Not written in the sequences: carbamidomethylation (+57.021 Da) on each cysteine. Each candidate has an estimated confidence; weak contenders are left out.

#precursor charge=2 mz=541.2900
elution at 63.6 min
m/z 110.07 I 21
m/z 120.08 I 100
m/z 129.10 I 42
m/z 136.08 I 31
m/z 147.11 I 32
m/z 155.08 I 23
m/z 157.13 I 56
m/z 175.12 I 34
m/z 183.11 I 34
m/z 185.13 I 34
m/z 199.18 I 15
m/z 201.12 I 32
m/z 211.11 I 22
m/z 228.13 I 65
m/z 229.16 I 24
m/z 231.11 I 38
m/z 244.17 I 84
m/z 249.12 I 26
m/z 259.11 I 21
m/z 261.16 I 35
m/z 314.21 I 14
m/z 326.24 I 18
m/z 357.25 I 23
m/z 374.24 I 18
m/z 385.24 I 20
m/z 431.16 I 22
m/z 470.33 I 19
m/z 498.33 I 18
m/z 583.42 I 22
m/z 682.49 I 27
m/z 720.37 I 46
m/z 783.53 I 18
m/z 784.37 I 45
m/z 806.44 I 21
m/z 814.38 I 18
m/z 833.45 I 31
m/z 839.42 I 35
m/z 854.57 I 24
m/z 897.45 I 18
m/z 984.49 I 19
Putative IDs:
1) ALISFM(+15.99)LDR (98%)
Modifications: oxidation on M6; Formula: C48H80N12O14S; Calculated monoisotopic mass: 1080.5638 Da; Intensity explained: 34%; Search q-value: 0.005; Precursor neutral mass: 1080.565 Da
Assigned peaks:
m/z 110.07 I 21 ?
m/z 120.08 I 100 imm(F)
m/z 129.10 I 42 ?
m/z 136.08 I 31 ?
m/z 147.11 I 32 ?
m/z 155.08 I 23 ?
m/z 157.13 I 56 a2
m/z 175.12 I 34 y1
m/z 183.11 I 34 ?
m/z 185.13 I 34 b2
m/z 199.18 I 15 ?
m/z 201.12 I 32 ?
m/z 211.11 I 22 ?
m/z 228.13 I 65 ?
m/z 229.16 I 24 ?
m/z 231.11 I 38 ?
m/z 244.17 I 84 ?
m/z 249.12 I 26 ?
m/z 259.11 I 21 ?
m/z 261.16 I 35 ?
m/z 314.21 I 14 int LIS
m/z 326.24 I 18 ?
m/z 357.25 I 23 a4
m/z 374.24 I 18 ?
m/z 385.24 I 20 b4
m/z 431.16 I 22 ?
m/z 470.33 I 19 ?
m/z 498.33 I 18 ?
m/z 583.42 I 22 ?
m/z 682.49 I 27 ?
m/z 720.37 I 46 y6-CH4SO
m/z 783.53 I 18 ?
m/z 784.37 I 45 y6
m/z 806.44 I 21 ?
m/z 814.38 I 18 ?
m/z 833.45 I 31 y7-CH4SO
m/z 839.42 I 35 ?
m/z 854.57 I 24 ?
m/z 897.45 I 18 y7
m/z 984.49 I 19 ?

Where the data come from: The peptides come from proteins digested with trypsin. The instrument in this experiment was Orbitrap Exploris 480; ions were fragmented by HCD.